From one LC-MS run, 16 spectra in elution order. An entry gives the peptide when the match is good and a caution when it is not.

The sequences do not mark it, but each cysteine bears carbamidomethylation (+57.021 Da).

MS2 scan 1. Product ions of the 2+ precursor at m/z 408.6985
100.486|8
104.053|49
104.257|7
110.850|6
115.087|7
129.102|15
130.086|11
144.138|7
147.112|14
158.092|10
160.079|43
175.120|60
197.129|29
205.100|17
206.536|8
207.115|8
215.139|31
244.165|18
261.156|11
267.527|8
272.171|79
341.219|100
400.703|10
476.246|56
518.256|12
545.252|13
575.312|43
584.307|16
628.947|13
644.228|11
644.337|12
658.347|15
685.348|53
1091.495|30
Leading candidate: MTNEPPK
Reliability: 95%
Runners-up: none found
Bonds covered: 5 of 6; Residues the ladder does not order: N3-E4
Peak annotations:
100.486|8 unassigned
104.053|49 imm. M
104.257|7 unassigned
110.850|6 unassigned
115.087|7 unassigned
129.102|15 y1-H2O
130.086|11 y1-NH3
144.138|7 unassigned
147.112|14 y1
158.092|10 unassigned
160.079|43 unassigned
175.120|60 unassigned
197.129|29 unassigned
205.100|17 a2
206.536|8 unassigned
207.115|8 unassigned
215.139|31 unassigned
244.165|18 y2
261.156|11 unassigned
267.527|8 unassigned
272.171|79 unassigned
341.219|100 y3
400.703|10 unassigned
476.246|56 unassigned
518.256|12 unassigned
545.252|13 unassigned
575.312|43 unassigned
584.307|16 y5
628.947|13 unassigned
644.228|11 unassigned
644.337|12 unassigned
658.347|15 unassigned
685.348|53 y6
1091.495|30 unassigned

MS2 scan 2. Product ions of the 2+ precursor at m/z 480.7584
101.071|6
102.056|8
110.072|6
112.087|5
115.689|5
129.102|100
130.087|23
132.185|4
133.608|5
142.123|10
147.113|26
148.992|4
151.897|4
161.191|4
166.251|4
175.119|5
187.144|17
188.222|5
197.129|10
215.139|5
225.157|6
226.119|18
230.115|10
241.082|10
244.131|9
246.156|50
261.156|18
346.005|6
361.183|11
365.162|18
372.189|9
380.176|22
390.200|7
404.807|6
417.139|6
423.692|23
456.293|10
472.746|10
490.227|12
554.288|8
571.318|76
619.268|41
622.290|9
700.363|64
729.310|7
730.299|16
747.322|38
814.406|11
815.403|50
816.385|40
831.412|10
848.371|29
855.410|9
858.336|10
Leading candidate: RVTVDENK
Reliability: 75%
Runners-up: other (prob. 25%)
Peak annotations:
101.071|6 unassigned
102.056|8 imm. E
110.072|6 unassigned
112.087|5 imm. R-NH3
115.689|5 unassigned
129.102|100 y1-H2O
130.087|23 y1-NH3
132.185|4 unassigned
133.608|5 unassigned
142.123|10 unassigned
147.113|26 y1
148.992|4 unassigned
151.897|4 unassigned
161.191|4 unassigned
166.251|4 unassigned
175.119|5 unassigned
187.144|17 unassigned
188.222|5 unassigned
197.129|10 unassigned
215.139|5 unassigned
225.157|6 unassigned
226.119|18 unassigned
230.115|10 unassigned
241.082|10 unassigned
244.131|9 y2-NH3
246.156|50 unassigned
261.156|18 y2
346.005|6 unassigned
361.183|11 unassigned
365.162|18 unassigned
372.189|9 y3-H2O
380.176|22 unassigned
390.200|7 y3
404.807|6 unassigned
417.139|6 unassigned
423.692|23 unassigned
456.293|10 b4
472.746|10 unassigned
490.227|12 unassigned
554.288|8 b5-NH3
571.318|76 b5
619.268|41 unassigned
622.290|9 unassigned
700.363|64 b6
729.310|7 unassigned
730.299|16 unassigned
747.322|38 unassigned
814.406|11 b7
815.403|50 unassigned
816.385|40 unassigned
831.412|10 unassigned
848.371|29 unassigned
855.410|9 unassigned
858.336|10 unassigned
Likely also present: LTQEEDAR (2+, m/z 481.23): y1 175.12, b2 215.14, y2 246.16, y3 361.18, y4 490.23, y5 619.27, y7 848.37

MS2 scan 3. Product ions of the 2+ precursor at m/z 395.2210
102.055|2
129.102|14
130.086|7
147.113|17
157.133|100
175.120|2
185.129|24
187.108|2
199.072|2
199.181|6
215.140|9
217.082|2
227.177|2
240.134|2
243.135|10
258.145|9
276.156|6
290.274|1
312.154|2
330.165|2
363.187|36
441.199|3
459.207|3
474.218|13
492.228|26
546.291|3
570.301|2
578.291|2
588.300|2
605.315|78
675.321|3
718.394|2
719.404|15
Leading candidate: ALLESEK
Reliability: 99%
Runners-up: none found
Bonds covered: 6 of 6; From protein: Male fertility factor kl5 (kl-5, Q5LJN5); Residues the ladder does not order: none
Peak annotations:
102.055|2 imm. E
129.102|14 y1-H2O
130.086|7 y1-NH3
147.113|17 y1
157.133|100 a2
175.120|2 unassigned
185.129|24 b2
187.108|2 unassigned
199.072|2 internal-ES-H2O
199.181|6 internal-LL-CO
215.140|9 internal-LE-CO
217.082|2 internal-ES
227.177|2 internal-LL
240.134|2 unassigned
243.135|10 internal-LE
258.145|9 y2-H2O
276.156|6 y2
290.274|1 unassigned
312.154|2 internal-LES-H2O
330.165|2 internal-LES
363.187|36 y3
441.199|3 unassigned
459.207|3 internal-LESE
474.218|13 y4-H2O
492.228|26 y4
546.291|3 unassigned
570.301|2 unassigned
578.291|2 unassigned
588.300|2 unassigned
605.315|78 y5
675.321|3 unassigned
718.394|2 y6
719.404|15 unassigned

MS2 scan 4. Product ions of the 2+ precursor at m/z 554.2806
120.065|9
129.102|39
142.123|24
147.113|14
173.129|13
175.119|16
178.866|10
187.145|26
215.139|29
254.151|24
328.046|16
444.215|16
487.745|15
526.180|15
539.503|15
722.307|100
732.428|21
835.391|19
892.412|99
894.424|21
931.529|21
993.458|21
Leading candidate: no peptide assigned

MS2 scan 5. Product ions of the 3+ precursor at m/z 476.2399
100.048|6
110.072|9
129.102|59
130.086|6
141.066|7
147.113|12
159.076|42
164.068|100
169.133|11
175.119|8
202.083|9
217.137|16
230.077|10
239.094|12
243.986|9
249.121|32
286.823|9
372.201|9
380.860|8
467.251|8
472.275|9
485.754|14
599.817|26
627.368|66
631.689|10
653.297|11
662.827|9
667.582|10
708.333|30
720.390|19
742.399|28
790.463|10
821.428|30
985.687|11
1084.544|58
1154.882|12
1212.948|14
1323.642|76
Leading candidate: NDLNLDDRPQAR
Reliability: 80%
Runners-up: other (prob. 20%)
Peak annotations:
100.048|6 unassigned
110.072|9 unassigned
129.102|59 unassigned
130.086|6 unassigned
141.066|7 unassigned
147.113|12 unassigned
159.076|42 unassigned
164.068|100 unassigned
169.133|11 unassigned
175.119|8 y1
202.083|9 a2
217.137|16 unassigned
230.077|10 b2
239.094|12 unassigned
243.986|9 unassigned
249.121|32 unassigned
286.823|9 unassigned
372.201|9 unassigned
380.860|8 unassigned
467.251|8 unassigned
472.275|9 unassigned
485.754|14 y8++
599.817|26 unassigned
627.368|66 y5
631.689|10 unassigned
653.297|11 unassigned
662.827|9 unassigned
667.582|10 unassigned
708.333|30 unassigned
720.390|19 unassigned
742.399|28 y6
790.463|10 unassigned
821.428|30 unassigned
985.687|11 unassigned
1084.544|58 y9
1154.882|12 unassigned
1212.948|14 unassigned
1323.642|76 unassigned

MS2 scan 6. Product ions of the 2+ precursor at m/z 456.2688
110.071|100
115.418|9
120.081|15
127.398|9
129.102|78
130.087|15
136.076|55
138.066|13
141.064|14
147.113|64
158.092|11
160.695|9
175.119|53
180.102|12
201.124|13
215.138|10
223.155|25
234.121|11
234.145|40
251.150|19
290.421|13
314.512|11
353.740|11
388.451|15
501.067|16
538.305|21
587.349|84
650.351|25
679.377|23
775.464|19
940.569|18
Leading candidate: unassigned

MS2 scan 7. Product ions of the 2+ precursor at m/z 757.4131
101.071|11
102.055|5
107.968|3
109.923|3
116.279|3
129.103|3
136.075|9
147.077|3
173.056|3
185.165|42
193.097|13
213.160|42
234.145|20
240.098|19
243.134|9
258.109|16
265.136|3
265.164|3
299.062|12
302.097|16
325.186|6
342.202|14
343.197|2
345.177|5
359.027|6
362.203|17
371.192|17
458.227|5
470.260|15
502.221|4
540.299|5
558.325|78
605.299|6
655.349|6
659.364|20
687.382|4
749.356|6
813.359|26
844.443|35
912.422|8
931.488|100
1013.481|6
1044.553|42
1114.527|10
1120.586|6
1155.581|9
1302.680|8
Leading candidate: LEQVLGKEQTPGSK
Reliability: 45%
Runners-up: other (prob. 55%)
Peak annotations:
101.071|11 imm. Q
102.055|5 imm. E
107.968|3 unassigned
109.923|3 unassigned
116.279|3 unassigned
129.103|3 y1-H2O
136.075|9 unassigned
147.077|3 unassigned
173.056|3 unassigned
185.165|42 unassigned
193.097|13 unassigned
213.160|42 unassigned
234.145|20 y2
240.098|19 unassigned
243.134|9 b2
258.109|16 unassigned
265.136|3 unassigned
265.164|3 unassigned
299.062|12 unassigned
302.097|16 unassigned
325.186|6 unassigned
342.202|14 unassigned
343.197|2 a3
345.177|5 unassigned
359.027|6 unassigned
362.203|17 unassigned
371.192|17 b3
458.227|5 unassigned
470.260|15 b4
502.221|4 unassigned
540.299|5 unassigned
558.325|78 unassigned
605.299|6 unassigned
655.349|6 unassigned
659.364|20 unassigned
687.382|4 unassigned
749.356|6 unassigned
813.359|26 unassigned
844.443|35 unassigned
912.422|8 unassigned
931.488|100 y9
1013.481|6 unassigned
1044.553|42 y10
1114.527|10 unassigned
1120.586|6 unassigned
1155.581|9 unassigned
1302.680|8 unassigned

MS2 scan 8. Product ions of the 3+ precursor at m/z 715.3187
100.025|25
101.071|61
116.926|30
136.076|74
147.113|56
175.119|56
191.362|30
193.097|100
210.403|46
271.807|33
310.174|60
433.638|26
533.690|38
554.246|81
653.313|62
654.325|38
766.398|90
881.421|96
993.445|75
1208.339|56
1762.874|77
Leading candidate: TSQNSELNNM[Oxidation]QDLVEDYK
Reliability: 90%
Runners-up: none found
Bonds covered: 6 of 17; From protein: Keratin, type II cytoskeletal 2 epidermal (KRT2, P35908); Residues the ladder does not order: T1-Q11, E15-D16
Peak annotations:
100.025|25 unassigned
101.071|61 imm. Q
116.926|30 unassigned
136.076|74 imm. Y
147.113|56 y1
175.119|56 unassigned
191.362|30 unassigned
193.097|100 unassigned
210.403|46 unassigned
271.807|33 unassigned
310.174|60 y2
433.638|26 unassigned
533.690|38 unassigned
554.246|81 y4
653.313|62 y5
654.325|38 unassigned
766.398|90 y6
881.421|96 y7
993.445|75 unassigned
1208.339|56 unassigned
1762.874|77 unassigned

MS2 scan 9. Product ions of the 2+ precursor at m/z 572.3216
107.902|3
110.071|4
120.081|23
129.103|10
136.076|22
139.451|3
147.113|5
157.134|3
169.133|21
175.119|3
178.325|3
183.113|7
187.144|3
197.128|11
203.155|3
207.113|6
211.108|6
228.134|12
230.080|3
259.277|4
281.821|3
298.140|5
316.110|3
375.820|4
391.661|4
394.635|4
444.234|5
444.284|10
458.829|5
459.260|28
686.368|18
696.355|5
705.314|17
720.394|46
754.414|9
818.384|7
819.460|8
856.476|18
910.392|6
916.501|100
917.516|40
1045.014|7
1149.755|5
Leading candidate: LNPVFEPSIK
Reliability: 75%
Runners-up: other (prob. 25%)
Peak annotations:
107.902|3 unassigned
110.071|4 unassigned
120.081|23 imm. F
129.103|10 y1-H2O
136.076|22 unassigned
139.451|3 unassigned
147.113|5 y1
157.134|3 unassigned
169.133|21 internal-PV-CO
175.119|3 unassigned
178.325|3 unassigned
183.113|7 unassigned
187.144|3 unassigned
197.128|11 internal-PV
203.155|3 unassigned
207.113|6 unassigned
211.108|6 b2-NH3
228.134|12 b2
230.080|3 unassigned
259.277|4 unassigned
281.821|3 unassigned
298.140|5 unassigned
316.110|3 unassigned
375.820|4 unassigned
391.661|4 unassigned
394.635|4 unassigned
444.234|5 unassigned
444.284|10 y4
458.829|5 unassigned
459.260|28 unassigned
686.368|18 unassigned
696.355|5 unassigned
705.314|17 unassigned
720.394|46 y6
754.414|9 unassigned
818.384|7 unassigned
819.460|8 y7
856.476|18 unassigned
910.392|6 unassigned
916.501|100 unassigned
917.516|40 unassigned
1045.014|7 unassigned
1149.755|5 unassigned

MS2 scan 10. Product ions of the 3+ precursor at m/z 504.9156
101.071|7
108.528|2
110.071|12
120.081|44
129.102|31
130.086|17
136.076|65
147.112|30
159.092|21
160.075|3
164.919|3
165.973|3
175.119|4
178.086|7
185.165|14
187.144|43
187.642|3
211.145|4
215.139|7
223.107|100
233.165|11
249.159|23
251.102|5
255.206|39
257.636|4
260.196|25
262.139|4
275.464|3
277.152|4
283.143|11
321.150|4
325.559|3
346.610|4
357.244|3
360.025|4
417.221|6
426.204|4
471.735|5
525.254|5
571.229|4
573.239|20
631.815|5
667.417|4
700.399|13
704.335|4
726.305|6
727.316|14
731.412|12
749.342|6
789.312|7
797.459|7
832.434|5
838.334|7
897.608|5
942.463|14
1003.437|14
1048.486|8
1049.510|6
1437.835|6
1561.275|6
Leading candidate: SYTITDWRDDLK
Reliability: 70%
Runners-up: other (prob. 30%)
Peak annotations:
101.071|7 unassigned
108.528|2 unassigned
110.071|12 unassigned
120.081|44 unassigned
129.102|31 y1-H2O
130.086|17 y1-NH3
136.076|65 imm. Y
147.112|30 y1
159.092|21 imm. W
160.075|3 unassigned
164.919|3 unassigned
165.973|3 unassigned
175.119|4 unassigned
178.086|7 unassigned
185.165|14 unassigned
187.144|43 unassigned
187.642|3 unassigned
211.145|4 unassigned
215.139|7 unassigned
223.107|100 a2
233.165|11 unassigned
249.159|23 unassigned
251.102|5 b2
255.206|39 unassigned
257.636|4 unassigned
260.196|25 y2
262.139|4 unassigned
275.464|3 unassigned
277.152|4 unassigned
283.143|11 unassigned
321.150|4 unassigned
325.559|3 unassigned
346.610|4 unassigned
357.244|3 unassigned
360.025|4 unassigned
417.221|6 unassigned
426.204|4 unassigned
471.735|5 unassigned
525.254|5 unassigned
571.229|4 unassigned
573.239|20 internal-DWRD
631.815|5 y10++
667.417|4 unassigned
700.399|13 unassigned
704.335|4 y11-H2O++
726.305|6 unassigned
727.316|14 unassigned
731.412|12 unassigned
749.342|6 unassigned
789.312|7 unassigned
797.459|7 unassigned
832.434|5 y6
838.334|7 unassigned
897.608|5 unassigned
942.463|14 unassigned
1003.437|14 unassigned
1048.486|8 y8
1049.510|6 unassigned
1437.835|6 unassigned
1561.275|6 unassigned

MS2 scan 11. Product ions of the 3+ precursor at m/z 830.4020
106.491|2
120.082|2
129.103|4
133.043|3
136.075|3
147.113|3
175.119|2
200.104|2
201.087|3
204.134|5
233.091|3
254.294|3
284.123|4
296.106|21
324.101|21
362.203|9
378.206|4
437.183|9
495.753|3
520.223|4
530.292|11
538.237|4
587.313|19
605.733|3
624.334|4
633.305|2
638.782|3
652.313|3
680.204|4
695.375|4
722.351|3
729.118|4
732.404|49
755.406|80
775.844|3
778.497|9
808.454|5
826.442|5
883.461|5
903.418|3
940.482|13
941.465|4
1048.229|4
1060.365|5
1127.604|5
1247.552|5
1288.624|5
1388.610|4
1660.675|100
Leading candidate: unknown

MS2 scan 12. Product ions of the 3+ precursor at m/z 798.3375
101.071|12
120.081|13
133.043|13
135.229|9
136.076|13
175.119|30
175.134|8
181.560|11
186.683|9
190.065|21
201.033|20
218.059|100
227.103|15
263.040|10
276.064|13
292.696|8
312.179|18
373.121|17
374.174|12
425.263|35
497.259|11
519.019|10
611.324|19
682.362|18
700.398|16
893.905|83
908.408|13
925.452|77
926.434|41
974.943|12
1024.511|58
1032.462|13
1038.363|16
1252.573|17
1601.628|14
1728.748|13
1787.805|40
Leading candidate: no reliable match

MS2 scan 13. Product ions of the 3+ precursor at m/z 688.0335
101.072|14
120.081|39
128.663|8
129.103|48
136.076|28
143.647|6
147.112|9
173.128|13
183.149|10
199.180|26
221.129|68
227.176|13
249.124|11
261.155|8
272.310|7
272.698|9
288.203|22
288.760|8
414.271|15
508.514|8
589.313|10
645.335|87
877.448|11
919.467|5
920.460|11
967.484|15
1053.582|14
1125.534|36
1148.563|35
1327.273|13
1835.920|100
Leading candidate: unassigned

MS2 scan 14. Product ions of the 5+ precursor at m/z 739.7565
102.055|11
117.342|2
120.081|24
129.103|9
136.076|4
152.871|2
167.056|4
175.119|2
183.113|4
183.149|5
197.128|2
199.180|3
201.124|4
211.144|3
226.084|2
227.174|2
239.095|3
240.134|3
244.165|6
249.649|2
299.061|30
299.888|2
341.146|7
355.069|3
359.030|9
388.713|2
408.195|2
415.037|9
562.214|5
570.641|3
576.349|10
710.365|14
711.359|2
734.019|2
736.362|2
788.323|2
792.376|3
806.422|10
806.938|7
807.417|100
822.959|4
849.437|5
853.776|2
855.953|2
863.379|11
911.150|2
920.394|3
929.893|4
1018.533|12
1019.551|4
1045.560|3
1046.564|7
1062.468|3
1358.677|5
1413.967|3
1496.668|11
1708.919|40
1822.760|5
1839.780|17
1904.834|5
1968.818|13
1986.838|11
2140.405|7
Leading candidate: EVCM[Oxidation]DHFNRPVINDNEPPILFGDFM[Oxidation]VFGKPK
Reliability: 60%
Runners-up: other (prob. 40%)
Peak annotations:
102.055|11 a1
117.342|2 unassigned
120.081|24 imm. F
129.103|9 y1-H2O
136.076|4 unassigned
152.871|2 unassigned
167.056|4 unassigned
175.119|2 unassigned
183.113|4 unassigned
183.149|5 unassigned
197.128|2 unassigned
199.180|3 unassigned
201.124|4 a2
211.144|3 unassigned
226.084|2 unassigned
227.174|2 unassigned
239.095|3 unassigned
240.134|3 unassigned
244.165|6 y2
249.649|2 unassigned
299.061|30 unassigned
299.888|2 unassigned
341.146|7 internal-NEP
355.069|3 unassigned
359.030|9 unassigned
388.713|2 unassigned
408.195|2 unassigned
415.037|9 unassigned
562.214|5 unassigned
570.641|3 unassigned
576.349|10 y5
710.365|14 unassigned
711.359|2 unassigned
734.019|2 unassigned
736.362|2 unassigned
788.323|2 unassigned
792.376|3 unassigned
806.422|10 unassigned
806.938|7 unassigned
807.417|100 unassigned
822.959|4 unassigned
849.437|5 unassigned
853.776|2 unassigned
855.953|2 unassigned
863.379|11 b14-H2O++
911.150|2 unassigned
920.394|3 b15-H2O++
929.893|4 unassigned
1018.533|12 unassigned
1019.551|4 unassigned
1045.560|3 unassigned
1046.564|7 unassigned
1062.468|3 unassigned
1358.677|5 unassigned
1413.967|3 unassigned
1496.668|11 b12-H2O
1708.919|40 y15
1822.760|5 unassigned
1839.780|17 b15-H2O
1904.834|5 unassigned
1968.818|13 b16-H2O
1986.838|11 b16
2140.405|7 unassigned

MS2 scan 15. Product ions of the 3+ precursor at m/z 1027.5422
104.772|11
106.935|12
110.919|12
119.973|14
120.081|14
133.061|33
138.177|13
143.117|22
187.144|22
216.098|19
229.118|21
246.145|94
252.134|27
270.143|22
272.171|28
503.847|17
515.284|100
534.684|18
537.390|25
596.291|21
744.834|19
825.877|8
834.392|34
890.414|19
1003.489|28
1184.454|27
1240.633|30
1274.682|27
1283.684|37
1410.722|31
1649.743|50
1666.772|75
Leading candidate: no peptide assigned

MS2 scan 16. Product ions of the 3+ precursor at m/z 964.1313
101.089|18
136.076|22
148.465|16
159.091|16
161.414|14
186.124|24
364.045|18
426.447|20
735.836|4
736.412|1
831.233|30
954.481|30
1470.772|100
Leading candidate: not identified

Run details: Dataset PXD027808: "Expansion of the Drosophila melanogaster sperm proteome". The biological material was derived from Drosophila melanogaster. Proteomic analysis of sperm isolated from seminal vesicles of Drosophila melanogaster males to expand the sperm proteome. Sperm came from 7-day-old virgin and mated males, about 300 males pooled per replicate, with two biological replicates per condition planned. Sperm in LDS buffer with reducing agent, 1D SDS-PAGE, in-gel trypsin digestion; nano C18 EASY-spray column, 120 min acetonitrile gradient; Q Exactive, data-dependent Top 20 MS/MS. Enzyme: trypsin. MS used: Q Exactive.